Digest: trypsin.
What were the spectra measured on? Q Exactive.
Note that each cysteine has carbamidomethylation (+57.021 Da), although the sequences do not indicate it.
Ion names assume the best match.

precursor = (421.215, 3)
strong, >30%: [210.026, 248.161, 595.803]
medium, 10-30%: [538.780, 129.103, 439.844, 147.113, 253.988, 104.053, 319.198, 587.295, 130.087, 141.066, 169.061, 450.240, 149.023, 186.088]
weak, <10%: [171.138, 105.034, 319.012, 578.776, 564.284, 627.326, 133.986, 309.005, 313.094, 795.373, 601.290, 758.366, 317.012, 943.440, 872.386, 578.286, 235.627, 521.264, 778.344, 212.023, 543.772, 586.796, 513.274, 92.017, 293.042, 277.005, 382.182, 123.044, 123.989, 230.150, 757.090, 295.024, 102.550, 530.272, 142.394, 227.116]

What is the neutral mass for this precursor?
1260.623 Da = 3 × (m/z − 1.00728).

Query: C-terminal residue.
Lysine (K).

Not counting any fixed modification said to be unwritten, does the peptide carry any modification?
No reportable modification.

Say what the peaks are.
immonium M 104.053; y1-H2O 129.103; y1-NH3 130.087; y1 147.113; b2-NH3 169.061; b2 186.088; b4-NH3^2+ 227.116; y2-H2O 230.150; b4^2+ 235.627; y2 248.161; y3 319.198; y4 450.240; y9-NH3^2+ 530.272; y9^2+ 538.780; y5 564.284; y10-H2O^2+ 586.796; y10-NH3^2+ 587.295; y10^2+ 595.803; b7-NH3 795.373; b8 943.440

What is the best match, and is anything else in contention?
ANQRLDNMATK
Probability: 0.99
Alternatives: none

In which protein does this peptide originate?
Major outer membrane lipoprotein Lpp (lpp, P69778), residues 65 to 75.